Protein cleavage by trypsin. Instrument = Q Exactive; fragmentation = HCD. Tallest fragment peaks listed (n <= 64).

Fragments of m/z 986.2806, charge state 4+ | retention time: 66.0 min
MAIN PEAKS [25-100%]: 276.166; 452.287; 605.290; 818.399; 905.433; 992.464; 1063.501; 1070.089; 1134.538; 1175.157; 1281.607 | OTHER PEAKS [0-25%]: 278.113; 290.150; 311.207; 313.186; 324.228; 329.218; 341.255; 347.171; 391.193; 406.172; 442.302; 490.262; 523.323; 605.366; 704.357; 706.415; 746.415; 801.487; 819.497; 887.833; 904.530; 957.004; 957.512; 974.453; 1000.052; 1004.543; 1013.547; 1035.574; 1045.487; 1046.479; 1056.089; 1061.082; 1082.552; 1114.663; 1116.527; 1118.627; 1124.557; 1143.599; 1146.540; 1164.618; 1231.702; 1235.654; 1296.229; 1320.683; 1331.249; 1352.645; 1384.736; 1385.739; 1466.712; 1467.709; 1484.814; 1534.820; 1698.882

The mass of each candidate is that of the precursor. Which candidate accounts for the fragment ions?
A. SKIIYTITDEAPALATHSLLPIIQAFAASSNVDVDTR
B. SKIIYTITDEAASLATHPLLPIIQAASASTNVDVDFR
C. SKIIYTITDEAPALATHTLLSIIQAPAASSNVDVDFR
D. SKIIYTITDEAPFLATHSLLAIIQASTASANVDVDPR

Select A (SKIIYTITDEAPALATHSLLPIIQAFAASSNVDVDTR).

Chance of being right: 99%
Ion assignments: {"276.166": "y2", "290.150": "AFA internal", "311.207": "b3-H2O", "313.186": "IQA internal", "324.228": "LLP internal", "329.218": "b3", "347.171": "QAF internal", "391.193": "y3", "442.302": "b4", "452.287": "PIIQ internal", "490.262": "y4", "523.323": "PIIQA internal", "605.290": "y5", "605.366": "b5", "704.357": "y6", "706.415": "b6", "801.487": "b7-H2O", "818.399": "y7", "819.497": "b7", "887.833": "b25+++", "905.433": "y8", "957.004": "b18++", "957.512": "b18++ 13C", "974.453": "y9-H2O", "992.464": "y9", "1004.543": "b19-H2O++", "1013.547": "b19++", "1035.574": "b9", "1045.487": "y10-H2O", "1046.479": "y10-NH3", "1061.082": "b20-H2O++", "1063.501": "y10", "1070.089": "b20++", "1116.527": "y11-H2O", "1134.538": "y11", "1164.618": "b10", "1175.157": "b22++", "1231.702": "b23++", "1235.654": "b11", "1281.607": "y12", "1331.249": "b25++", "1352.645": "y13", "1385.739": "b13-H2O"}